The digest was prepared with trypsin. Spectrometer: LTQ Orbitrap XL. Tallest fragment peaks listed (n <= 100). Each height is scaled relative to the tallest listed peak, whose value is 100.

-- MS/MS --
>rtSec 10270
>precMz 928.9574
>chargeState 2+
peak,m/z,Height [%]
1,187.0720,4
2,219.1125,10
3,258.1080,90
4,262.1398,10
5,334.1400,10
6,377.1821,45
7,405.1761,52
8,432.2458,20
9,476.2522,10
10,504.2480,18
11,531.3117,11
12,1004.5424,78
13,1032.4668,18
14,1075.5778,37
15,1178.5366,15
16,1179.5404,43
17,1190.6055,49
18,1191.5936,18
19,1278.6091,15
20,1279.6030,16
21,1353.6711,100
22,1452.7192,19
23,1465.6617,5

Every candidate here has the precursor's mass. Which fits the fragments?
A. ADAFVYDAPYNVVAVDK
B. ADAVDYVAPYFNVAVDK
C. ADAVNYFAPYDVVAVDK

A
The number of matched b and y ions is 11 for A, 5 for B and 5 for C.

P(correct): 99%
Fragment annotation:
- 262.1398: y2+
- 432.2458: y4+
- 531.3117: y5+
- 1004.5424: y9+
- 1075.5778: y10+
- 1190.6055: y11+
- 1353.6711: y12+
- 187.0720: b2+
- 258.1080: b3+
- 405.1761: b4+
- 504.2480: b5+
- 377.1821: a4+
- 476.2522: a5+
- 219.1125: internal AF
- 334.1400: internal DAF